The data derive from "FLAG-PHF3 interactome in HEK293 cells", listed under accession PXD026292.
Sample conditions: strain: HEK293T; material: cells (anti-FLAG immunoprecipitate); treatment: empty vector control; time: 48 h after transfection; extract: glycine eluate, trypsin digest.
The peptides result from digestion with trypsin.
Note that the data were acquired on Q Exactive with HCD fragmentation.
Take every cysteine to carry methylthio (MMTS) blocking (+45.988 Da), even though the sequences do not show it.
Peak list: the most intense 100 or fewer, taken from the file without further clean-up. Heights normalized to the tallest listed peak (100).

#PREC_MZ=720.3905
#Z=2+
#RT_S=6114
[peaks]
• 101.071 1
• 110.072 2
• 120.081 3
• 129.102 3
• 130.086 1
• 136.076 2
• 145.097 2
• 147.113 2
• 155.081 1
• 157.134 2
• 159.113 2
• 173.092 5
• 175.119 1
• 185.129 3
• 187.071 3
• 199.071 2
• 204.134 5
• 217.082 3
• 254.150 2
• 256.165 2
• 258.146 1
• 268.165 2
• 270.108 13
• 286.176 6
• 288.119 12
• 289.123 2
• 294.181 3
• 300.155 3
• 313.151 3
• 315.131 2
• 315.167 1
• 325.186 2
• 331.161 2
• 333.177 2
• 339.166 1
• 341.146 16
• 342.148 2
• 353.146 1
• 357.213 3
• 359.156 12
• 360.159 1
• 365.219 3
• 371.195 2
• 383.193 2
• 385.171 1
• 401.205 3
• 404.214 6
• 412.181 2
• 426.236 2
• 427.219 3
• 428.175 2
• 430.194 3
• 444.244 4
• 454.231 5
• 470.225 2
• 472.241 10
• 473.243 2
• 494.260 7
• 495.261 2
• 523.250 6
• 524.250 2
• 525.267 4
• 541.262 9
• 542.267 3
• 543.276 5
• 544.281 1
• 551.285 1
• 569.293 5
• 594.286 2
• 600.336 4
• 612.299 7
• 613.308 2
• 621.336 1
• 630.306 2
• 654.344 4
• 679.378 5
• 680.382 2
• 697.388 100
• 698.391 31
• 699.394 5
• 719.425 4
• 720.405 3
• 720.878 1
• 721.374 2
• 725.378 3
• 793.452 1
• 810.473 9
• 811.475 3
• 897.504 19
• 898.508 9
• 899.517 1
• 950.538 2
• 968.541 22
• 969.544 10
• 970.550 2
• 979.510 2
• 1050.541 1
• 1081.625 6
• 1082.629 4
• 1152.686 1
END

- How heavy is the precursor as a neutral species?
  It is 1438.766 Da, since (m/z − 1.00728) × 2 gives that value.

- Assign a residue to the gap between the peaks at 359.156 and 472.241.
  The gap equals 113.085 and corresponds to leucine or isoleucine (L/I), which has a residue mass of 113.084.

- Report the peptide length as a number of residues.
  The peptide has 15 residues.

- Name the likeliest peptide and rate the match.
  ADTALASIPPVAEGK (99%)

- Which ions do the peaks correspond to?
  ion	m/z
y7	697.388
y7 13C	698.391
y10	968.541
y9	897.504
b4-H2O	341.146
b3-H2O	270.108
b3	288.119
b4	359.156
b5	472.241
y10 13C	969.544
y9 13C	898.508
y8	810.473
b7-H2O	612.299
int(PPVAE)	494.260
int(TAL)	286.176
y11	1081.625
y4	404.214
y7-H2O	679.378
b6	543.276
b5-H2O	454.231
y7 13C2	699.394
int(TA)	173.092
y2	204.134
y6	600.336
a5	444.244
y11 13C	1082.629
b6-H2O	525.267
int(TALA)	357.213
y8 13C	811.475
int(PPVA)	365.219
int(AL)	185.129
int(VAE)	300.155
int(DTAL)	401.205
int(DT)	217.082
b2	187.071
int(PPV)	294.181
b8-H2O	725.378
y1-H2O	129.102
b4-H2O 13C	342.148
y1	147.113
a4	331.161
b5 13C	473.243
b7	630.306
y3	333.177
y7-H2O 13C	680.382
y10 13C2	970.550
int(TA-CO)	145.097
int(ALA)	256.165
b7-H2O 13C	613.308
int(DT-H2O)	199.071
int(PVA)	268.165
int(PPVAE) 13C	495.261
b3 13C	289.123
int(AL-CO)	157.134
y10-H2O	950.538
y9 13C2	899.517
int(TA-H2O)	155.081
y8-NH3	793.452
b4 13C	360.159
b6 13C	544.281
int(PPVAEG)	551.285
y3-H2O	315.167
y1-NH3	130.086

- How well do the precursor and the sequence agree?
  The computed m/z is 720.3907; the error is therefore -0.2 ppm.

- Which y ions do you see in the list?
  y1, y2, y3, y4, y6, y7, y8, y9, y10 and y11.

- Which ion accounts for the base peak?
  Ion: y7. m/z: 697.388. Corresponds to the last 7 residues (PPVAEGK), charge 1+.

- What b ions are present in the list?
  b2, b3, b4, b5, b6 and b7.